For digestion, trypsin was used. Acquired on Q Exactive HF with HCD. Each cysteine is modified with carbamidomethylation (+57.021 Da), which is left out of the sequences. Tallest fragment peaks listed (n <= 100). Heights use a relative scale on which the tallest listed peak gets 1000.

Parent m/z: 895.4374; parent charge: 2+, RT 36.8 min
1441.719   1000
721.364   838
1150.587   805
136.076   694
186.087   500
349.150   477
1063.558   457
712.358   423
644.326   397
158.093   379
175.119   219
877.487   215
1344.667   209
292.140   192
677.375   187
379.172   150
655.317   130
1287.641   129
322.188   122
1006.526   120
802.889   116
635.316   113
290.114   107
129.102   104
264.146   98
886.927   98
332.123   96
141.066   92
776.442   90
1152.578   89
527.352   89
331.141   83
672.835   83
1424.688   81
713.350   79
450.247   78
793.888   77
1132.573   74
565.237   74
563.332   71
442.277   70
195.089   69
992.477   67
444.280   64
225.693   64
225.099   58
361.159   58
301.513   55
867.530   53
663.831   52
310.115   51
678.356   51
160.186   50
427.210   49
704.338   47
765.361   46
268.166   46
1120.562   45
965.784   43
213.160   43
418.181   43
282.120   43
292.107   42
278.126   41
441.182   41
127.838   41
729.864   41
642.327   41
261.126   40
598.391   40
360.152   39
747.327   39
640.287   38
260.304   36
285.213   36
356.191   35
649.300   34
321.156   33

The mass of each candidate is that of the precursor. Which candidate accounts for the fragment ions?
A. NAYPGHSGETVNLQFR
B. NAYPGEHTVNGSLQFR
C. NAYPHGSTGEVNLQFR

Choice A (NAYPGHSGETVNLQFR). Matching b and y ions: 20 for A, 13 for B and 16 for C.

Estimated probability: 99%
Fragment ions: imm. Y 136.08 | a2 158.09 | y1 175.12 | b2 186.09 | int(GH) 195.09 | int(HS) 225.10 | int(YP) 261.13 | int(GHS) 282.12 | int(PGH) 292.14 | a3 321.16 | y2 322.19 | b3-18 331.14 | b3-17 332.12 | b3 349.15 | int(NLQ) 356.19 | int(PGHS) 379.17 | y3 450.25 | y4 563.33 | int(PGHSGE) 565.24 | y11-18(2+) 635.32 | b6 640.29 | y11(2+) 644.33 | y12-18(2+) 663.83 | y12(2+) 672.84 | y5 677.38 | y13-18(2+) 712.36 | y13(2+) 721.36 | y6 776.44 | y14-18(2+) 793.89 | y14(2+) 802.89 | y7 877.49 | precursor-17(2+) 886.93 | y8 1006.53 | y9 1063.56 | y10-18 1132.57 | y10 1150.59 | y11 1287.64 | y12 1344.67 | y13-17 1424.69 | y13 1441.72